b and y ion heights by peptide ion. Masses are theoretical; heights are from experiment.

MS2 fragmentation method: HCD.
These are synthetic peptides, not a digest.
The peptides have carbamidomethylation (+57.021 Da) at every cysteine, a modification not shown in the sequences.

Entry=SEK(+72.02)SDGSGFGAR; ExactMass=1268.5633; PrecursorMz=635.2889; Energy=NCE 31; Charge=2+
| m/z | Relative intensity (%) | annotation |
| :-: | :-: | :-: |
| 1053.496 | 44 | y(10) |
| 853.380 | 92 | y(9) |
| 766.348 | 48 | y(8) |
| 651.321 | 46 | y(7) |
| 594.299 | 24 | y(6) |
| 591.773 | 2 | y(11)(2+) |
| 527.252 | 24 | y(10)(2+) |
| 507.267 | 27 | y(5) |
| 450.246 | 5 | y(4) |
| 417.198 | 34 | b(3) |
| 382.159 | 7 | b(7)(2+) |
| 303.178 | 22 | y(3) |
| 246.156 | 15 | y(2) |
| 217.082 | 32 | b(2) |
| 175.119 | 100 | y(1) |
$$$$

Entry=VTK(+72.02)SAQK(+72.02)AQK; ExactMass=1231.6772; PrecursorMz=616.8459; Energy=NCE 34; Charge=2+
| m/z | Relative intensity (%) | annotation |
| :-: | :-: | :-: |
| 1133.616 | 8 | y(9) |
| 1032.568 | 39 | y(8) |
| 958.520 | 1 | b(8) |
| 887.483 | 2 | b(7) |
| 832.452 | 100 | y(7) |
| 745.420 | 32 | y(6) |
| 687.367 | 4 | b(6) |
| 674.383 | 13 | y(5) |
| 567.312 | 8 | y(9)(2+) |
| 546.325 | 16 | y(4) |
| 516.788 | 15 | y(8)(2+) |
| 488.271 | 1 | b(4) |
| 444.245 | 1 | b(7)(2+) |
| 401.239 | 2 | b(3) |
| 346.208 | 16 | y(3) |
| 344.187 | 1 | b(6)(2+) |
| 337.695 | 1 | y(5)(2+) |
| 275.171 | 7 | y(2) |
| 201.123 | 11 | b(2) |
| 147.113 | 9 | y(1) |
$$$$

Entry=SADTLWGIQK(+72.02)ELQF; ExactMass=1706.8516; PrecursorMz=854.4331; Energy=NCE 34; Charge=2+
| m/z | Relative intensity (%) | annotation |
| :-: | :-: | :-: |
| 1414.721 | 1 | b(12) |
| 1301.637 | 11 | b(11) |
| 1220.631 | 7 | y(9) |
| 1172.595 | 13 | b(10) |
| 1034.552 | 1 | y(8) |
| 977.530 | 1 | y(7) |
| 972.479 | 13 | b(9) |
| 864.446 | 11 | y(6) |
| 844.420 | 31 | b(8) |
| 736.388 | 9 | y(5) |
| 731.336 | 48 | b(7) |
| 674.314 | 45 | b(6) |
| 667.361 | 5 | y(10)(2+) |
| 586.801 | 2 | b(10)(2+) |
| 536.271 | 11 | y(4) |
| 488.235 | 67 | b(5) |
| 407.229 | 16 | y(3) |
| 375.151 | 100 | b(4) |
| 294.145 | 57 | y(2) |
| 274.103 | 59 | b(3) |
| 166.086 | 43 | y(1) |
| 159.076 | 50 | b(2) |
$$$$

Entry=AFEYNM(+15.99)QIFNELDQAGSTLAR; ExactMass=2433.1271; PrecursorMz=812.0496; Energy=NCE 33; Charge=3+
| m/z | Relative intensity (%) | annotation |
| :-: | :-: | :-: |
| 1421.702 | 4 | y(13) |
| 1403.594 | 4 | b(11) |
| 1274.634 | 8 | y(12) |
| 1160.591 | 13 | y(11) |
| 1031.548 | 20 | y(10) |
| 1013.440 | 10 | b(8) |
| 918.464 | 66 | y(9) |
| 900.356 | 10 | b(7) |
| 803.437 | 45 | y(8) |
| 772.297 | 5 | b(6) |
| 675.378 | 57 | y(7) |
| 625.262 | 2 | b(5) |
| 604.341 | 100 | y(6) |
| 547.320 | 13 | y(5) |
| 511.219 | 2 | b(4) |
| 460.288 | 11 | y(4) |
| 359.240 | 5 | y(3) |
| 348.155 | 14 | b(3) |
| 246.156 | 9 | y(2) |
| 219.113 | 24 | b(2) |
| 175.119 | 27 | y(1) |
$$$$

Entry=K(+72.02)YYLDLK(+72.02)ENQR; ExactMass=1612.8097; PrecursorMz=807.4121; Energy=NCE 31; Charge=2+
| m/z | Relative intensity (%) | annotation |
| :-: | :-: | :-: |
| 1413.701 | 20 | y(10) |
| 1250.638 | 100 | y(9) |
| 1087.574 | 57 | y(8) |
| 1068.561 | 1 | b(7) |
| 974.490 | 67 | y(7) |
| 868.445 | 4 | b(6) |
| 859.463 | 47 | y(6) |
| 755.361 | 12 | b(5) |
| 746.379 | 38 | y(5) |
| 720.356 | 2 | b(10)(2+) |
| 640.334 | 6 | b(4) |
| 546.263 | 34 | y(4) |
| 527.250 | 71 | b(3) |
| 430.235 | 4 | y(6)(2+) |
| 417.220 | 29 | y(3) |
| 378.184 | 31 | b(5)(2+) |
| 373.693 | 1 | y(5)(2+) |
| 364.187 | 73 | b(2) |
| 303.178 | 5 | y(2) |
| 175.119 | 54 | y(1) |
$$$$